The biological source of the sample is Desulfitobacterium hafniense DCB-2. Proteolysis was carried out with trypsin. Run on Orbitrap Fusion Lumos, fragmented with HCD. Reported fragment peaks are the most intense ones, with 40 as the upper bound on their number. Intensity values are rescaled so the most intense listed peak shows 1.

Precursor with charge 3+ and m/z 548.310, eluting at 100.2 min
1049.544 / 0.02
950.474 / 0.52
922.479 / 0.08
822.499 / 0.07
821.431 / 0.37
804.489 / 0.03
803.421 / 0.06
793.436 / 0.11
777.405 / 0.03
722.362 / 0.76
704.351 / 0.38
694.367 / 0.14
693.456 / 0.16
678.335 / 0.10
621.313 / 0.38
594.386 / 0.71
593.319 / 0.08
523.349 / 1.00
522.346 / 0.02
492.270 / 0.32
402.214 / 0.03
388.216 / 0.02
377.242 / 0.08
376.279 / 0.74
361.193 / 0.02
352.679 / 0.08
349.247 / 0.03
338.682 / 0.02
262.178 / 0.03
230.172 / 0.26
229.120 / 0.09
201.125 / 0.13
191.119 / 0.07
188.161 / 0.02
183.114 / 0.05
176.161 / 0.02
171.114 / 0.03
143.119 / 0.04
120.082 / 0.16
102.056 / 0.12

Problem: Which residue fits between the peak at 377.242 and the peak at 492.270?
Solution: Observed 115.028, residue mass 115.027, matched to aspartate (D).

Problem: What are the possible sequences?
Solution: (+229.16)-FDETVEVAFK(+229.16) (secure, 99%)

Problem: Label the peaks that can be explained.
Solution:
- y2, 523.349
- b4, 722.362
- y1, 376.279
- y3, 594.386
- b6, 950.474
- b4-H2O, 704.351
- b3, 621.313
- b5, 821.431
- b2, 492.270
- cleaved tag, 230.172
- y4, 693.456
- F immonium, 120.082
- a4, 694.367
- internal TV, 201.125
- E immonium, 102.056
- a5, 793.436
- internal VE, 229.120
- a3, 593.319
- a6, 922.479
- b1, 377.242
- y5, 822.499
- b5-H2O, 803.421
- internal TV-H2O, 183.114
- internal VA-CO, 143.119
- y2²⁺, 262.178
- y5-H2O, 804.489
- internal VA, 171.114
- a1, 349.247
- b7, 1049.544